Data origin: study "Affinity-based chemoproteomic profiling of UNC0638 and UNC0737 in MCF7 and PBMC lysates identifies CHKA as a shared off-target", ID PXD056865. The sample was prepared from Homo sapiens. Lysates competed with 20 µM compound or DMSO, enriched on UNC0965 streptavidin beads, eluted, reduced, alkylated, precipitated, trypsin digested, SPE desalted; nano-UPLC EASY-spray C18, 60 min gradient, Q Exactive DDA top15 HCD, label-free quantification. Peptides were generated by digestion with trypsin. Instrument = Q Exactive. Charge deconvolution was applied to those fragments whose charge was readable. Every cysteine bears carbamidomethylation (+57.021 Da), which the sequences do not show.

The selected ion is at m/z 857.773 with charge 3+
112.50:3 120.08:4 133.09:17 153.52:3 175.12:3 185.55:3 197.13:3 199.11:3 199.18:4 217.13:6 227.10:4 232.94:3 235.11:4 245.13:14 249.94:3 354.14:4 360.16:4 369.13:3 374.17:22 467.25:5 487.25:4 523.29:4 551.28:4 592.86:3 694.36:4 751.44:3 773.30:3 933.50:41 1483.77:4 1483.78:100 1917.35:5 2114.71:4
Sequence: DFPFELIPEPPEGGLPGPWALHR
Conf.: low, 60%
Close rivals: other [low, 40%]
Assignments:
120.08: immonium F
175.12: y1
199.11: internal-PE-CO
217.13: internal-FP-CO
227.10: internal-PE
235.11: a2
245.13: internal-FP
360.16: b3
374.17: internal-PFE
467.25: y8 2+
487.25: internal-PFEL
551.28: internal-PPEGGL
933.50: y8
1483.78: y14